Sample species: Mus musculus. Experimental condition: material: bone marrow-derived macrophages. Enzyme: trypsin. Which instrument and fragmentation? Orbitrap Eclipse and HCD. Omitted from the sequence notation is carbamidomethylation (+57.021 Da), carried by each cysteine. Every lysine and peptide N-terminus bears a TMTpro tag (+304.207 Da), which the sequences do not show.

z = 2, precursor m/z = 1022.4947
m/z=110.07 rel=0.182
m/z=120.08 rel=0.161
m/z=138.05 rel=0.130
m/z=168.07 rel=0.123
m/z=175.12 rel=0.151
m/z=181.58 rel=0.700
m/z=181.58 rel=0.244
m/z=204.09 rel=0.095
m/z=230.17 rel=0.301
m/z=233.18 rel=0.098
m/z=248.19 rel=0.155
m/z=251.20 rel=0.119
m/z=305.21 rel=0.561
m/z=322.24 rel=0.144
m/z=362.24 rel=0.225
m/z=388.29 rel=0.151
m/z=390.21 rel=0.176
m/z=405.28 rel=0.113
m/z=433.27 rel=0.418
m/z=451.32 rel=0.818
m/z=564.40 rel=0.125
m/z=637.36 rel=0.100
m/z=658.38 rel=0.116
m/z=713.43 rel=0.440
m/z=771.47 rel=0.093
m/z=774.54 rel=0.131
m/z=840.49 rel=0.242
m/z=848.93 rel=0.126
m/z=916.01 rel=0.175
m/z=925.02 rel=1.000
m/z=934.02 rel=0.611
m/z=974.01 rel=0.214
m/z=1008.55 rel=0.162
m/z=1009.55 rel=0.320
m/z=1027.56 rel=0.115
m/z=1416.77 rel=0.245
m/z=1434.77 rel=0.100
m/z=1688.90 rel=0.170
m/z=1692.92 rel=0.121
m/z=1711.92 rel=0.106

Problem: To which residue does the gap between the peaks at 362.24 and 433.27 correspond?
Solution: Here the gap is 71.03, a match for alanine (A) with its residue mass of 71.04.

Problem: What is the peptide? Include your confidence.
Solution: GAPQLS[Phospho]PES[Phospho]PLLSGAR
Confidence in the match: very high, 99%

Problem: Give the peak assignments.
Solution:
- y1, 175.12
- intact tag, 305.21
- b1, 362.24
- y4, 390.21
- a2, 405.28
- b2, 433.27
- b4, 658.38
- y7, 713.43
- b5, 771.47
- b6-H3PO4, 840.49
- y10-H3PO4, 1008.55